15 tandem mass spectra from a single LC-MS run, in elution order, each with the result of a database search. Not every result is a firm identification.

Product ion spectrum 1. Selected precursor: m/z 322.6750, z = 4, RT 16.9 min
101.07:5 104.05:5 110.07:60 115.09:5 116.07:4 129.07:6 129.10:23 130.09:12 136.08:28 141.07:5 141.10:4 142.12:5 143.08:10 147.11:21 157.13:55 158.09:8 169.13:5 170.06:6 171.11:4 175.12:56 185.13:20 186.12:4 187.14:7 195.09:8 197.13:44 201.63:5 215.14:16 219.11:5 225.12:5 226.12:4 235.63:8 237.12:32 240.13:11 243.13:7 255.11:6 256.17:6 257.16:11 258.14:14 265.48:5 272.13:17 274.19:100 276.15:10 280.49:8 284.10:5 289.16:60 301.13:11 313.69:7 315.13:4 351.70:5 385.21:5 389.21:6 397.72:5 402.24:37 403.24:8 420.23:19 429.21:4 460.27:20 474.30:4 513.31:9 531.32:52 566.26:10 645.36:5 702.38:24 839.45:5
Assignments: {"y1 +R": 175.12, "y2 +V": 274.19, "y3 +D": 389.21, "y5 +AK[Carbamidomethyl]": 645.36, "y6 +G": 702.38, "y6^2": 351.70, "y7 +H": 839.45, "y7^2": 420.23, "y7^3": 280.49, "b2 +AL": 185.13, "y1-17": 158.09, "y2-17": 257.16, "a2": 157.13, "int(GA-28)": 101.07, "int(GA)": 129.07, "int(LT-28)": 187.14, "int(HG)": 195.09, "int(LT-18)": 197.13, "int(LT)": 215.14, "int(YH)": 301.13, "int(GAK[Carbamidomethyl]D)": 429.21, "Imm-H": 110.07, "Imm-Y": 136.08}
Assignment: ALTYHGAK[Carbamidomethyl]DVR
Conf.: 0.70
Not ruled out: another sequence or form (0.30)

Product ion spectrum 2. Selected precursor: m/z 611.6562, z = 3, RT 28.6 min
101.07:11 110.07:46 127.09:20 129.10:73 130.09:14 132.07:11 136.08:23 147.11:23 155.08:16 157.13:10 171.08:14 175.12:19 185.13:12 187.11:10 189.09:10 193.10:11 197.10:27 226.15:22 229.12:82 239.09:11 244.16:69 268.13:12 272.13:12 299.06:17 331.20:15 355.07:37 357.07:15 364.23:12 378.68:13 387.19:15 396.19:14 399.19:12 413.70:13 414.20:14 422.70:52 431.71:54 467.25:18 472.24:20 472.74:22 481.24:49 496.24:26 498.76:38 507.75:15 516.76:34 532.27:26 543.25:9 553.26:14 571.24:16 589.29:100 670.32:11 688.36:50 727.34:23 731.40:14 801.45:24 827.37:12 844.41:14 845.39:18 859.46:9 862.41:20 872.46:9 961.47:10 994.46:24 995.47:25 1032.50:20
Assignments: {"y1 +K": 147.11, "y2 +P": 244.16, "y3 +S": 331.20, "y6 +GGS": 532.27, "y7 +G": 589.29, "y8 +V": 688.36, "y9 +L": 801.45, "b7^2": 396.19, "b8 +A": 862.41, "b8^2": 431.71, "b9 +V": 961.47, "b9^2": 481.24, "b10 +A": 1032.50, "b10^2": 516.76, "y1-18": 129.10, "y1-17": 130.09, "y2-18": 226.15, "b7-18^2": 387.19, "b8-18": 844.41, "b8-17": 845.39, "b8-18^2": 422.70, "b9-18^2": 472.24, "b9-17^2": 472.74, "b10-18^2": 507.75, "a1": 101.07, "int(AL-28)": 157.13, "int(TS-18)": 171.08, "int(AL)": 185.13, "int(TS)": 189.09, "Imm-H": 110.07}
Assignment: QVHHTTSAVALVGGGSSPK
Conf.: 0.99
Not ruled out: n/a
Modified residues: none | Explained intensity: 58%

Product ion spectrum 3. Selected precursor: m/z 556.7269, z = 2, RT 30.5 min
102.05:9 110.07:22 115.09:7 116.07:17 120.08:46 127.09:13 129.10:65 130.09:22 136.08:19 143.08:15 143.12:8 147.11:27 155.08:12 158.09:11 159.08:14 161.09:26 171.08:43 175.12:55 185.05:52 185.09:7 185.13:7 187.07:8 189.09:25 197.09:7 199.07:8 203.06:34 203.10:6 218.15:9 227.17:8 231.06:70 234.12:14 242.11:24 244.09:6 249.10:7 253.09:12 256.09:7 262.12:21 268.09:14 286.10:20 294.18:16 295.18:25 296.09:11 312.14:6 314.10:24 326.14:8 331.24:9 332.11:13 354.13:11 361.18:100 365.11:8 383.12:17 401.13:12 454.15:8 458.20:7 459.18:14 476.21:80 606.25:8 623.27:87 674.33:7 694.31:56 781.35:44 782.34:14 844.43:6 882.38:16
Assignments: {"y1 +R": 175.12, "y3 +GE": 361.18, "y4 +N[Deamidated]": 476.21, "y5 +F": 623.27, "y5^2": 312.14, "y6 +A": 694.31, "y7 +S": 781.35, "y8 +T": 882.38, "b2 +DD": 231.06, "b3 +T": 332.11, "y1-17": 158.09, "y4-18": 458.20, "y4-17": 459.18, "y5-17": 606.25, "b3-18": 314.10, "b4-18": 401.13, "a2": 203.06, "int(SA)": 159.08, "int(TS-28)": 161.09, "int(TS-18)": 171.08, "int(GE)": 187.07, "int(TS)": 189.09, "Imm-E": 102.05, "Imm-F": 120.08}
Assignment: DDTSAFN[Deamidated]GER
Conf.: 0.99
Not ruled out: n/a
Modified residues: deamidation on N7 | Explained intensity: 58%

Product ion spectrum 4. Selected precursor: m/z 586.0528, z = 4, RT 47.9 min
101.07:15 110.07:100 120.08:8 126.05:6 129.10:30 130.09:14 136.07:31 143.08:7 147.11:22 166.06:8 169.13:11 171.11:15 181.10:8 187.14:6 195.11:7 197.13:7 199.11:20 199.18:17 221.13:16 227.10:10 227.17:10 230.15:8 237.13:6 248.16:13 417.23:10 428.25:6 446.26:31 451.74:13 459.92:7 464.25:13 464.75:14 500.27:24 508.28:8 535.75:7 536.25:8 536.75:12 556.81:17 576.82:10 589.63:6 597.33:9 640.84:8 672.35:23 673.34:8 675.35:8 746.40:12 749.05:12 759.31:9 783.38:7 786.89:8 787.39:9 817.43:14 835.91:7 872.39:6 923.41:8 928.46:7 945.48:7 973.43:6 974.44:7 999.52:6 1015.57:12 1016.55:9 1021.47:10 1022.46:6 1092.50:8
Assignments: {"y1 +K": 147.11, "y2 +T": 248.16, "y4 +PT": 446.26, "y6 +PE": 672.35, "y9 +GYE": 1021.47, "y10 +A": 1092.50, "b2 +PP": 195.11, "b8^2": 464.75, "b9 +A": 999.52, "b9^2": 500.27, "b10^2 +I": 556.81, "b11^3 +H": 417.23, "b13^3 +AG": 459.92, "b16^3 +YEP": 589.63, "y1-18": 129.10, "y1-17": 130.09, "y2-18": 230.15, "y4-18": 428.25, "y7-18": 783.38, "int(PT-28)": 171.11, "int(PT-18)": 181.10, "int(PT)": 199.11, "int(PE)": 227.10, "Imm-H": 110.07, "Imm-Y": 136.07}
Assignment: PPHRPETLAIHAGYEPEPTTK
Conf.: 0.99
Not ruled out: n/a
Modified residues: none | Explained intensity: 56%

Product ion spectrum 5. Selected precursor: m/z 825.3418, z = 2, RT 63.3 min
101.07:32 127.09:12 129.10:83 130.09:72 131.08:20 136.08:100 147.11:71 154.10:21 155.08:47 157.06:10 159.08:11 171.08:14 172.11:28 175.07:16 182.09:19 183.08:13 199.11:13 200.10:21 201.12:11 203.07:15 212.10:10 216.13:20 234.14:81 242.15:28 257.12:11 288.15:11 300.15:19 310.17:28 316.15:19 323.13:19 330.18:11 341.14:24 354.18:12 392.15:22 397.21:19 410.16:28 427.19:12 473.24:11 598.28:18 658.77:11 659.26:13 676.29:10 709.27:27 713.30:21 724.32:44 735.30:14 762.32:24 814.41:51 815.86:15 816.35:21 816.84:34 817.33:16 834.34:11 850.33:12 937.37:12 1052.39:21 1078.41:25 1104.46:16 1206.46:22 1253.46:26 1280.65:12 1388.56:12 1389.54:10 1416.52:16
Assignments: {"y1 +K": 147.11, "y2 +S": 234.14, "y3 +Y": 397.21, "y5 +SN": 598.28, "y6 +D": 713.30, "y12^2": 724.32, "b2 +SD": 203.07, "b3 +L": 316.15, "b6 +QQD[Cation:Na]": 709.27, "b8 +LD": 937.37, "y1-18": 129.10, "y1-17": 130.09, "y2-18": 216.13, "y11-18^2": 658.77, "y11-17^2": 659.26, "a2": 175.07, "a3": 288.15, "int(LQ)": 242.15, "int(QQ)": 257.12, "Imm-Q": 101.07, "Imm-Y": 136.08}
Assignment: SDLQQDLDDSNYSK with a sodium ion in place of a proton (+21.982 Da) (unlocalised)
Conf.: 0.90
Not ruled out: n/a

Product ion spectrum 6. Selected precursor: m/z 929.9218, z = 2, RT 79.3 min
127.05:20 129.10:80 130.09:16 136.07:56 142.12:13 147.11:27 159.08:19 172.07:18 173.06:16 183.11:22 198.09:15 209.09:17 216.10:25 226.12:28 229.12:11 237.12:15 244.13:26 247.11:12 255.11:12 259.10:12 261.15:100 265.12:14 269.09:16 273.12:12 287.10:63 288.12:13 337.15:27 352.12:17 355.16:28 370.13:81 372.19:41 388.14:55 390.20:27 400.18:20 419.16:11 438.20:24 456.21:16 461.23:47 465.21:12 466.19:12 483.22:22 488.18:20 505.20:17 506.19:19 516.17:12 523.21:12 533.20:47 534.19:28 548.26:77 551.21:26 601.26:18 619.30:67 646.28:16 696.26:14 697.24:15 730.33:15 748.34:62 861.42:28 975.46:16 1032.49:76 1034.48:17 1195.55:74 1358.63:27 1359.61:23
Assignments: {"y1 +K": 147.11, "y2 +N": 261.15, "y3 +E": 390.20, "y4 +A": 461.23, "y5 +S": 548.26, "y6 +A": 619.30, "y7 +E": 748.34, "y8 +I": 861.42, "y9 +N": 975.46, "y10 +G": 1032.49, "y11 +Y": 1195.55, "y13^2 +TY": 730.33, "b2 +IN[Deamidated]": 229.12, "b4 +GN": 400.18, "y1-18": 129.10, "y1-17": 130.09, "y2-17": 244.13, "y3-18": 372.19, "b5-18": 483.22, "b6-18": 646.28, "int(AS)": 159.08, "int(GN)": 172.07, "int(N[Deamidated]G)": 173.06, "int(NT-18)": 198.09, "int(NT)": 216.10, "int(TY-28)": 237.12, "int(TY-18)": 247.11, "int(GNT-18)": 255.11, "int(TY)": 265.12, "int(GNT)": 273.12, "int(N[Deamidated]GN)": 287.10, "int(EAS)": 288.12, "int(N[Deamidated]GNT)": 388.14, "Imm-Y": 136.07}
Assignment: IN[Deamidated]GNTYYGNIEASAENK
Conf.: 0.98
Not ruled out: n/a
Modified residues: deamidation on N2 | Explained intensity: 65%

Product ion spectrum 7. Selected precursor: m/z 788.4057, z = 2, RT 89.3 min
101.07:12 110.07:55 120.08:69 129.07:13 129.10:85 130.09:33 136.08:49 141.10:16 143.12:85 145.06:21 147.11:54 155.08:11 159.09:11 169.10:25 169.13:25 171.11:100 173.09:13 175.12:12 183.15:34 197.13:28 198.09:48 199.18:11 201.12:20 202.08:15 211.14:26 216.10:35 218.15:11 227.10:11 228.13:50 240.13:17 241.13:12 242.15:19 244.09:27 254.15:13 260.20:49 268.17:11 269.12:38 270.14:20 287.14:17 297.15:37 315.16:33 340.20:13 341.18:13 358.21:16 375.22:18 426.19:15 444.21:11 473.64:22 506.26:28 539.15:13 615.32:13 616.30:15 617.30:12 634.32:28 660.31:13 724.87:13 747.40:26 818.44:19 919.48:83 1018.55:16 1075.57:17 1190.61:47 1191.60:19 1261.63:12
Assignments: {"y1 +K": 147.11, "y2 +I": 260.20, "y3 +D": 375.22, "y4 +M": 506.26, "y5 +Q": 634.32, "y6 +L": 747.40, "y7 +A": 818.44, "y8 +T": 919.48, "y9 +V": 1018.55, "y10 +G": 1075.57, "y11 +N[Deamidated]": 1190.61, "y12 +A": 1261.63, "b2 +VA": 171.11, "b3 +G": 228.13, "b4 +S": 315.16, "y1-18": 129.10, "y1-17": 130.09, "y5-18": 616.30, "y5-17": 617.30, "b4-18": 297.15, "a2": 143.12, "int(AG)": 129.07, "int(GS)": 145.06, "int(TA-18)": 155.08, "int(TA)": 173.09, "int(AGS-18)": 198.09, "int(VT)": 201.12, "int(AGS)": 216.10, "int(LQ)": 242.15, "int(AN[Deamidated]G)": 244.09, "int(AGSA)": 287.14, "Imm-Q": 101.07}
Assignment: VAGSAN[Deamidated]GVTALQMDIK
Conf.: 0.90
Not ruled out: n/a
Modified residues: deamidation on N6 | Explained intensity: 62%

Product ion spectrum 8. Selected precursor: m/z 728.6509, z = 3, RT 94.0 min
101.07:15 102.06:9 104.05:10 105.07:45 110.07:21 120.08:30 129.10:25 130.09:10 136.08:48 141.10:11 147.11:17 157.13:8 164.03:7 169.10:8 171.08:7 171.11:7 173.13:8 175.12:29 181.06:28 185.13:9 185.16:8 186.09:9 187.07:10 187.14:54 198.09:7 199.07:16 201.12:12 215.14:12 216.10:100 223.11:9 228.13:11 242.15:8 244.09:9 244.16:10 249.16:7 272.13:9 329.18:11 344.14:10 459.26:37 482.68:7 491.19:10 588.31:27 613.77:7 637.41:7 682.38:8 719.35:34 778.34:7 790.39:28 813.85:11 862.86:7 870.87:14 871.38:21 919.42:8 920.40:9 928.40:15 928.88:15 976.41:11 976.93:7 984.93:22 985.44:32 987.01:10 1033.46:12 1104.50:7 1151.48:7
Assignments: {"y1 +R": 175.12, "y4 +GIN": 459.26, "y5 +E": 588.31, "y6 +M": 719.35, "y7 +A": 790.39, "y8 +E": 919.42, "y9 +N": 1033.46, "y10 +A": 1104.50, "y14^2": 778.34, "y15^2 +A": 813.85, "y16^2 +N": 870.87, "y17^2 +D": 928.40, "y18^2 +L": 984.93, "b2 +SQ": 216.10, "b3 +L": 329.18, "b11": 1151.48, "y2-17": 272.13, "y18-17^2": 976.41, "b2-18": 198.09, "b2-17": 199.07, "int(VA)": 171.11, "int(NA)": 186.09, "int(EG)": 187.07, "int(IN)": 228.13, "int(QL)": 242.15, "int(NE)": 244.09, "Imm-Q": 101.07, "Imm-E": 102.06, "Imm-M": 104.05, "y16^2 13C": 871.38, "y18^2 13C": 985.44}
Assignment: SQLDNAQSDVANEAMEGINR, carrying a sodium ion in place of a proton (+21.982 Da) at an undetermined site
Conf.: 0.90
Not ruled out: n/a

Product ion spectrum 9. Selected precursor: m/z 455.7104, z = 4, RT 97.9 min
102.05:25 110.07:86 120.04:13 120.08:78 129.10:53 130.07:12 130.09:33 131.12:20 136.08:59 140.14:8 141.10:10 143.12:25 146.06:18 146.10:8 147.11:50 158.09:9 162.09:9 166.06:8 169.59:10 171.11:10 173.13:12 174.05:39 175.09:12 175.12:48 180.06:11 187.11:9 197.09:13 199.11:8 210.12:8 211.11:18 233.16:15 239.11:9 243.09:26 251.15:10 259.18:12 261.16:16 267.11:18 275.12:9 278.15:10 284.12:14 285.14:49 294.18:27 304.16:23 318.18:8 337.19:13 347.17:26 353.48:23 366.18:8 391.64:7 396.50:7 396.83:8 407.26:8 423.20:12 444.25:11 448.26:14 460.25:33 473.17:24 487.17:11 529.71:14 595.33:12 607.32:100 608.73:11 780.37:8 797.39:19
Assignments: {"y1 +K": 147.11, "y2 +F": 294.18, "y3 +I": 407.26, "b2 +HE": 267.11, "b3 +V": 366.18, "b4 +G": 423.20, "b8^2": 487.17, "y1-18": 129.10, "y1-17": 130.09, "y10-17^2": 607.32, "a2": 239.11, "Imm-E": 102.05, "Imm-H": 110.07, "Imm-F": 120.08, "Imm-Y": 136.08}
Assignment: HEVGEGYYIEPTIFK with a calcium ion in place of two protons (+37.947 Da); the site is not settled
Conf.: 0.90
Not ruled out: n/a

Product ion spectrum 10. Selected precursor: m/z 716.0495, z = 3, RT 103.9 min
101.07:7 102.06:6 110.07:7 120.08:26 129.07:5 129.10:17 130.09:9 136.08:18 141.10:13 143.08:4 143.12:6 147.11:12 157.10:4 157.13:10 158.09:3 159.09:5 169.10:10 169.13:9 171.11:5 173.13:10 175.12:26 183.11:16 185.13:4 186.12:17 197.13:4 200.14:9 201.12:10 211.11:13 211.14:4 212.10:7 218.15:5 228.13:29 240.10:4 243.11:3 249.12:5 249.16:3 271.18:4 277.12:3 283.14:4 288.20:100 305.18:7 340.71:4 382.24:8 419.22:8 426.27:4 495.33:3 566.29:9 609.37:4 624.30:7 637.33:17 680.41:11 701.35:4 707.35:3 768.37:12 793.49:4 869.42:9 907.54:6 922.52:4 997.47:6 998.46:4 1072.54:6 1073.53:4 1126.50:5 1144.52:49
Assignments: {"y1 +K": 147.11, "y2 +A": 218.15, "y3 +S": 305.18, "y4 +N": 419.22, "y5 +F": 566.29, "y6 +A": 637.33, "y7 +M": 768.37, "y8 +T": 869.42, "y9 +Q": 997.47, "b2 +IN": 228.13, "b5 +PVK[Carbamidomethyl]": 609.37, "b8 +LNA": 907.54, "y1-18": 129.10, "y1-17": 130.09, "y2-17": 201.12, "b2-17": 211.11, "a2": 200.14, "int(PVK[Carbamidomethyl])": 382.24, "int(PVK[Carbamidomethyl]L)": 495.33, "int(PVK[Carbamidomethyl]LNA)": 680.41, "Imm-Q": 101.07, "Imm-E": 102.06, "Imm-F": 120.08}
Assignment: INPVK[Carbamidomethyl]LNALEQTMAFNSAK
Conf.: 0.70
Not ruled out: another sequence or form (0.30)

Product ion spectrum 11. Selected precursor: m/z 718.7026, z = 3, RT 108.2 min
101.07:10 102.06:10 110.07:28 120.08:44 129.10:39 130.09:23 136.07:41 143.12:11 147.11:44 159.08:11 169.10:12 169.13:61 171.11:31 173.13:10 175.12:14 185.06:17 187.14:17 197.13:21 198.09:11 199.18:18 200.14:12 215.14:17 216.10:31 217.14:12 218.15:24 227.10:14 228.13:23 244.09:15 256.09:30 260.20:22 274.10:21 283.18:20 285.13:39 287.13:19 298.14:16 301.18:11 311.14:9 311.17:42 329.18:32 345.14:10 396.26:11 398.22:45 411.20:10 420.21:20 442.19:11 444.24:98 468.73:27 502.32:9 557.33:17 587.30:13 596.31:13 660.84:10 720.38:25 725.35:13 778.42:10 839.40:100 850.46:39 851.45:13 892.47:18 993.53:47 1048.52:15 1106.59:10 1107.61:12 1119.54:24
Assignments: {"y1 +K": 147.11, "y2 +A": 218.15, "y4 +PE": 444.24, "y5 +L": 557.33, "y6 +Y": 720.38, "y10": 1048.52, "y11 +A": 1119.54, "b2 +FH": 285.13, "b3 +L": 398.22, "b5 +PT": 596.31, "b6 +E": 725.35, "b7 +N": 839.40, "b7^2": 420.21, "b8^2 +P": 468.73, "y1-18": 129.10, "y1-17": 130.09, "y2-18": 200.14, "y3-18": 329.18, "b7-18^2": 411.20, "int(VA-28)": 143.12, "int(PV-28)": 169.13, "int(VA)": 171.11, "int(PV)": 197.13, "int(EN-28)": 216.10, "int(PE)": 227.10, "int(VAG)": 228.13, "int(EN)": 244.09, "int(PEA)": 298.14, "int(NPV)": 311.17, "int(TEN)": 345.14, "int(PTEN)": 442.19, "Imm-E": 102.06, "Imm-H": 110.07, "Imm-F": 120.08, "Imm-Y": 136.07}
Assignment: FHLPTENPVAGN[Deamidated]GVYLPEAK
Conf.: 0.90
Not ruled out: n/a
Modified residues: deamidation on N12 | Explained intensity: 68%

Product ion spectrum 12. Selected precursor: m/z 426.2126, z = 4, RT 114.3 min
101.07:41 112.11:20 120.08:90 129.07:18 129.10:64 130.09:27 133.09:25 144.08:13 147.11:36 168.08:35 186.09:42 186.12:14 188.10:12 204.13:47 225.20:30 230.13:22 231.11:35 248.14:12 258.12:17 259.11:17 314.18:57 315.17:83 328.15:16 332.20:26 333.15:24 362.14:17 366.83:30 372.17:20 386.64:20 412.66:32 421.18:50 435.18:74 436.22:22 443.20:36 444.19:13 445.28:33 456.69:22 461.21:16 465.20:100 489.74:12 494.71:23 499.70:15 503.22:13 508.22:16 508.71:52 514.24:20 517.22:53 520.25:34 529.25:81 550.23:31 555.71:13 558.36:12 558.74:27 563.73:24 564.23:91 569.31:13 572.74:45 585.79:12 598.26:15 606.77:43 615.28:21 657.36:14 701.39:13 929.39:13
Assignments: {"y1 +K": 147.11, "y2 +G": 204.13, "y3 +Q": 332.20, "y4 +I": 445.28, "y5 +L": 558.36, "y9^2": 529.25, "y10^2 +I": 585.79, "b3 +QFG": 333.15, "b4 +Q": 461.21, "y1-18": 129.10, "y1-17": 130.09, "y2-18": 186.12, "y3-18": 314.18, "y3-17": 315.17, "y9-18^2": 520.25, "b2-18": 258.12, "b2-17": 259.11, "b4-18": 443.20, "b5-18": 514.24, "a1": 101.07, "a2": 248.14, "Imm-F": 120.08}
Assignment: QFGQAIGEFQLIQGK plus a calcium ion in place of two protons (+37.947 Da), site not determined
Conf.: 0.90
Not ruled out: n/a

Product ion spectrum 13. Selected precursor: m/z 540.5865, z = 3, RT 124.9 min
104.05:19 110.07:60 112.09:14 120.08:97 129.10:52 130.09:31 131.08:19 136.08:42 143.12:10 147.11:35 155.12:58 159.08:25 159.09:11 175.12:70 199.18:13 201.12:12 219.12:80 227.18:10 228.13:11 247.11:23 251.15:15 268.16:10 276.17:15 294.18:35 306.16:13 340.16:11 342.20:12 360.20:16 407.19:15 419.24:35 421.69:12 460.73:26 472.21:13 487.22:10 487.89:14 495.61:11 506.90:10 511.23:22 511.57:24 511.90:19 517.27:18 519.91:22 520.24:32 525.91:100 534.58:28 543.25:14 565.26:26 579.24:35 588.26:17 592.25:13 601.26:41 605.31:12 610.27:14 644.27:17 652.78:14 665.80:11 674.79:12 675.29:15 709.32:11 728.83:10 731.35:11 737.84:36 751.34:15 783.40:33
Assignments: {"y1 +R": 175.12, "y2 +M": 306.16, "y3 +I": 419.24, "y5 +AD": 605.31, "y11^2": 674.79, "y12^2 +L": 731.35, "y13^3 +G": 506.90, "b2 +TG": 159.08, "b7": 751.34, "y11-18^2": 665.80, "a2": 131.08, "prec-18^3": 534.58, "Imm-M": 104.05, "Imm-R-17": 112.09, "Imm-Y": 136.08, "y11^2 13C": 675.29}
Assignment: TGLEIAQYTADIMR plus a potassium ion in place of a proton (+37.956 Da), site not determined
Conf.: 0.90
Not ruled out: n/a

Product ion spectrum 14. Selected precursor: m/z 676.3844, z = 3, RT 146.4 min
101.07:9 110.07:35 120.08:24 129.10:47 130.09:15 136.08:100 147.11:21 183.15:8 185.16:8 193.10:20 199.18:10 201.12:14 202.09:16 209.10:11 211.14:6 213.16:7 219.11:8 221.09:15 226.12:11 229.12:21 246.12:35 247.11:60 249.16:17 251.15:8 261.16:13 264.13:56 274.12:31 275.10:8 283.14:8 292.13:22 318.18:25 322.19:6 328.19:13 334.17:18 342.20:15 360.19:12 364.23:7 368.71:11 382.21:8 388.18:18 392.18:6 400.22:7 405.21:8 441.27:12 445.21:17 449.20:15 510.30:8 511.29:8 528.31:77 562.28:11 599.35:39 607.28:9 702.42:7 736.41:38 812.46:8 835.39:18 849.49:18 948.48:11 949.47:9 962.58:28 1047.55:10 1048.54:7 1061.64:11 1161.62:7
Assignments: nothing assigned
Assignment: no confident match

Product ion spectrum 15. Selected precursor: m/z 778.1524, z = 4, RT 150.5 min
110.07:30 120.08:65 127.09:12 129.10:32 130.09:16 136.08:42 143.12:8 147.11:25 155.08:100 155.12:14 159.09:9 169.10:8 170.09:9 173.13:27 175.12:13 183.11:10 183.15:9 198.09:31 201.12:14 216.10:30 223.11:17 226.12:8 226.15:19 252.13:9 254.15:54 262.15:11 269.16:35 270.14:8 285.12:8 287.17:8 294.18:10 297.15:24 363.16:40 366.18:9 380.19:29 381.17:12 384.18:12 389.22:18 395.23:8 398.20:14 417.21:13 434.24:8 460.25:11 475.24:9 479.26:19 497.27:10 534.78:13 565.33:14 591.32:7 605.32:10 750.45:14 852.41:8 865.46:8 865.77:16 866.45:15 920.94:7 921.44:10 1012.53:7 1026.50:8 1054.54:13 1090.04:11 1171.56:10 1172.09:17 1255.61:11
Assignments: {"y1 +K": 147.11, "y2 +F": 294.18, "y3 +T": 395.23, "y5 +GL": 565.33, "y6 +K[Carbamidomethyl]": 750.45, "y7 +D": 865.46, "y8 +F": 1012.53, "y11 +GDA": 1255.61, "y15^2": 852.41, "y16^2 +H": 920.94, "y19^2 +GPI": 1054.54, "y20^2 +A": 1090.04, "y21^2 +Y": 1171.56, "y24^3 +PGV": 865.77, "b3 +GGT": 216.10, "y1-18": 129.10, "y1-17": 130.09, "b3-18": 198.09, "b4-18": 297.15, "b5-18": 384.18, "b6-18": 497.27, "int(AGP)": 226.12, "int(PGV)": 254.15, "int(PGVY)": 417.21, "Imm-H": 110.07, "Imm-F": 120.08, "Imm-Y": 136.08, "y16^2 13C": 921.44}
Assignment: GGTVSIPGVYAGPIHGFLMGDAFDK[Carbamidomethyl]GLTFK
Conf.: 0.75
Not ruled out: another sequence or form (0.25)

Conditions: The proteins underwent trypsin digestion. Acquisition: HCD on Q Exactive.